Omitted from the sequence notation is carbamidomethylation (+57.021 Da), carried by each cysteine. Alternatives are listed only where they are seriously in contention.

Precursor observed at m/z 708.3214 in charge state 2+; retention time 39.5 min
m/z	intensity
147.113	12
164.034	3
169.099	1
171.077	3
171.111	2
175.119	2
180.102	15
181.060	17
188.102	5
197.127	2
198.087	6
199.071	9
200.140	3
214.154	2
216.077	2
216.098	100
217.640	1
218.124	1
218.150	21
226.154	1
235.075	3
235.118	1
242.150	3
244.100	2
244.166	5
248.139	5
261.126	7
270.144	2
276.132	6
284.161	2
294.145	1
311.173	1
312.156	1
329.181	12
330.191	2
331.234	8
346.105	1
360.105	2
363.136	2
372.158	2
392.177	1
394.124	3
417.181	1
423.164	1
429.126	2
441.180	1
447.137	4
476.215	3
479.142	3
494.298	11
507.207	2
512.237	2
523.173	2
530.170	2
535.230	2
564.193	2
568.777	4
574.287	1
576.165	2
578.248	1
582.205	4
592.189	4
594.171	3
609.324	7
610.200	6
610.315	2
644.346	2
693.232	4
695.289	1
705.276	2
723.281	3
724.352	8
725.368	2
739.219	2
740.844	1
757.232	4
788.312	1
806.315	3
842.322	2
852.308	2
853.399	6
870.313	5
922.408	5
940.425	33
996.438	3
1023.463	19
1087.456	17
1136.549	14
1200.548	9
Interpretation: SQIM(+15.99)SEDDYIAK (very strong, 99%)
Formula: C59H94N14O24S; Calculated monoisotopic mass: 1414.6286 Da; Error: -0.3 ppm; Intensity explained: 68%; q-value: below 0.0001; From protein: DNA-directed RNA polymerase subunit beta' (rpoC, Q1LI21); Protein positions: 157-168; Protein's organism: Cupriavidus metallidurans; Neutral mass: 1414.628 Da
Fragment ions:
b2	216.098
y8	940.425
y2	218.150
y9-CH4SO	1023.463
y9	1087.456
y10-CH4SO	1136.549
b3	329.181
y1	147.113
y4	494.298
y10	1200.548
b2-NH3	199.071
y6	724.352
y3	331.234
y5	609.324
internal IM(+15.99)	261.126
b2-H2O	198.087
y7	853.399
a2	188.102
y8-H2O	922.408
internal SEDD	447.137
y2-H2O	200.140
internal DDY	394.124
internal M(+15.99)S	235.075
internal QI	242.150
b4	476.215
internal M(+15.99)SED	479.142
y9-H2O++	535.230
internal EDD	360.105
internal DDYI	507.207
internal QI-CO	214.154
b3-NH3	312.156
b3-H2O	311.173

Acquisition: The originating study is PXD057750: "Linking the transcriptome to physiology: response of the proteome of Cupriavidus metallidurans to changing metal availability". Sample: Cupriavidus metallidurans CH34. Conditions of this sample: medium: Tris-buffered mineral salt medium with sodium gluconate. The digesting enzyme was trypsin. The fragmentation method was HCD, and the measurements were made on Orbitrap Exploris 480.